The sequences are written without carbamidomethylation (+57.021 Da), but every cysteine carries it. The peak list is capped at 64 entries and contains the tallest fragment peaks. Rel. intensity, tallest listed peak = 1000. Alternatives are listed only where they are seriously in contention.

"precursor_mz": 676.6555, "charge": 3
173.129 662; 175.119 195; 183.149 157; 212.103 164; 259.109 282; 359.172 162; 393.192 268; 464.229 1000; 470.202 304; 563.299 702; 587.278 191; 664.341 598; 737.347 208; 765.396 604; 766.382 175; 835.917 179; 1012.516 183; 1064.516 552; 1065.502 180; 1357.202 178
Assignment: EFGATVIDMGGGQTTVASMR
Certainty: 90%
Mods: none
Mass error: -0.3 ppm
Bond coverage: 7 of 19
Protein match: Cell division protein FtsA (ftsA, A0AAX1JZP4)
Organism: Streptococcus mutans
Observed mass: 2026.945 Da
Labelled peaks: 175.12 (y1) | 393.19 (y3) | 464.23 (y4) | 563.30 (y5) | 664.34 (y6) | 765.40 (y7) | 1064.52 (y11) | 259.11 (b2-18) | 587.28 (b6-18)

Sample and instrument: The sample was sourced from Streptococcus mutans serotype C. The proteins were cleaved with trypsin. MS instrument: Q Exactive HF.